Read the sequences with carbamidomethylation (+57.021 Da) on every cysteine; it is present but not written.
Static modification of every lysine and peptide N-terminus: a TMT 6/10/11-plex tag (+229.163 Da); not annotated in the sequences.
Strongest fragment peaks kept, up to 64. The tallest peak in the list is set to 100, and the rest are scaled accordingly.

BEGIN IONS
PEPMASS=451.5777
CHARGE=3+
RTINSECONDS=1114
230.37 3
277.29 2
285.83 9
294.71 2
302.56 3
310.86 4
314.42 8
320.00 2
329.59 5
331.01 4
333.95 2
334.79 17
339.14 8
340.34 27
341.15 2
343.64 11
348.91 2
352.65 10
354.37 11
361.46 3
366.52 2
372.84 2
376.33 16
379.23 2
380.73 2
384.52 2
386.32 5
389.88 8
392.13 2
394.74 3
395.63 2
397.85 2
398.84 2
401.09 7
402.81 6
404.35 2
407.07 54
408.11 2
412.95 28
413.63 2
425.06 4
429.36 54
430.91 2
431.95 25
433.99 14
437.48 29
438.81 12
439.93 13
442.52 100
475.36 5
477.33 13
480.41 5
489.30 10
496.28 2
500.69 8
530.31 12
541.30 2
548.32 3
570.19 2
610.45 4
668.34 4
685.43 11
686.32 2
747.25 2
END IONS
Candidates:
- VPDS(+79.97)PATK (90%)
Monoisotopic mass: 1351.7154 Da; Precursor mass error: -3.1 ppm; Backbone bonds with an ion: 4 of 7; Protein's organism: Homo sapiens; Observed mass: 1351.711 Da
Peak annotations:
  376.33 y1 +K
  477.33 y2 +T
  548.32 y3 +A
  407.07 y5(2+) +S(+79.97)P
  541.30 b3 +VPD
  438.81 b6(2+) +S(+79.97)PA
  489.30 b7(2+) +T
  530.31 y3-H2O
  610.45 b4-H3PO4
  354.37 b5-H3PO4(2+)
  389.88 b6-H3PO4(2+)

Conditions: The sample material stems from Homo sapiens. Nuclear/cytosolic fractionation; LysC/trypsin digestion, TMT labelling and pooling, Fe-NTA phosphopeptide enrichment, high-pH reversed-phase fractionation (6 fractions); nanoLC on Accucore150 C18, Orbitrap Fusion Lumos, SPS-MS3 TMT. Recorded for this sample: strain: HEK293T; material: cells; extract: phosphopeptide enrichment (Fe-NTA); fraction: 5. The proteins underwent trypsin digestion. Spectra from Orbitrap Fusion Lumos, fragmentation method CID. Fragments were measured at unit resolution, so match them within 0.5 m/z.